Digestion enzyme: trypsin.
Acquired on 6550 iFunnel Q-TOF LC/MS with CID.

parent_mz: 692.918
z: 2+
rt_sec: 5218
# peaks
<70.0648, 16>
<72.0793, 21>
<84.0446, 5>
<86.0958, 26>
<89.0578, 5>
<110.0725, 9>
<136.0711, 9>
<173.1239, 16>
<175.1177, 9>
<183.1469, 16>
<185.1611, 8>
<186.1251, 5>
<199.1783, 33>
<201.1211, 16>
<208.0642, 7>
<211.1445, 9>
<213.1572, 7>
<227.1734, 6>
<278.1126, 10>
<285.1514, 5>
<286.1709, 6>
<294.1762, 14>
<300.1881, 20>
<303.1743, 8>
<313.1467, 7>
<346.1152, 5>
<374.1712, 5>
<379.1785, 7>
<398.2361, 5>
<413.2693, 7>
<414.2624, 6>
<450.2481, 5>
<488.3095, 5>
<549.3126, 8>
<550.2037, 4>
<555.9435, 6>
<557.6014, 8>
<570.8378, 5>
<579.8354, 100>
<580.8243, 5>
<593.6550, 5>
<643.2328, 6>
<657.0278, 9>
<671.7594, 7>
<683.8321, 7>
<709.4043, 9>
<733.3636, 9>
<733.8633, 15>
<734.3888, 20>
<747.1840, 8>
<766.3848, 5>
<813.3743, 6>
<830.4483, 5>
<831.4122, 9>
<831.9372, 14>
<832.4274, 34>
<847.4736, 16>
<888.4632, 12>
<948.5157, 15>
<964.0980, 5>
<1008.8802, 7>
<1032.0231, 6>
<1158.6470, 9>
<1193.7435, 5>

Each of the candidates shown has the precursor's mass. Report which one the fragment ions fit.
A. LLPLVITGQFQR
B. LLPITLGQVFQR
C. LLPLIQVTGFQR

LLPITLGQVFQR, choice B.

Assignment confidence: 0.99
Fragment matches: 175.1177: y1 +R; 303.1743: y2 +Q; 450.2481: y3 +F; 549.3126: y4 +V; 734.3888: y6 +GQ; 847.4736: y7 +L; 948.5157: y8 +T; 1158.6470: y10 +PI; 579.8354: y10++; 227.1734: b2 +LL; 830.4483: y7-NH3; 570.8378: y10-H2O++; 199.1783: a2; 183.1469: int LP-CO; 211.1445: int LP; 285.1514: int GQV; 398.2361: int LGQV; 70.0648: Imm-P; 72.0793: Imm-V; 84.0446: Imm-Q-NH3; 86.0958: Imm-L/I